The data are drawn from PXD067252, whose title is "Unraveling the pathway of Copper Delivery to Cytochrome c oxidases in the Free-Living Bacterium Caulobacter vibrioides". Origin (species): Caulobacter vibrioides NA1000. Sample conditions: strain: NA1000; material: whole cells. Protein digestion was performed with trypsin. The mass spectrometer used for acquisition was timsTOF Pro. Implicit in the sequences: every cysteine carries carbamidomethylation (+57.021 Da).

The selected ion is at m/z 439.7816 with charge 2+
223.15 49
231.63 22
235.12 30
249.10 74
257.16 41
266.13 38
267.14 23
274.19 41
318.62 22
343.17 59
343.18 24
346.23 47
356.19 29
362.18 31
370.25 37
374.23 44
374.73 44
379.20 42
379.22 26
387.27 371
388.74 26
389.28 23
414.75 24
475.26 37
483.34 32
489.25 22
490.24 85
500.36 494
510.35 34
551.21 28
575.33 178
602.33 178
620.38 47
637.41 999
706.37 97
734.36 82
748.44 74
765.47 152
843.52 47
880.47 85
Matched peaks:
- 274.19: y2 +VR
- 387.27: y3 +L
- 500.36: y4 +I
- 637.41: y5 +H
- 765.47: y6 +Q
- 257.16: y2-NH3
- 620.38: y5-NH3
- 748.44: y6-NH3
- 374.73: y6-NH3(2+)
- 362.18: b3-NH3
- 475.26: b4-NH3
- 266.13: int QH
Peptide call: LQHILVR (0.99)
PTMs: none
Molecular formula: C40H71N13O9
Monoisotopic mass: 877.5498 Da
Precursor error: -1.3 ppm
Bonds covered: 5 of 6
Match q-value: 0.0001
Taxon: Caulobacter vibrioides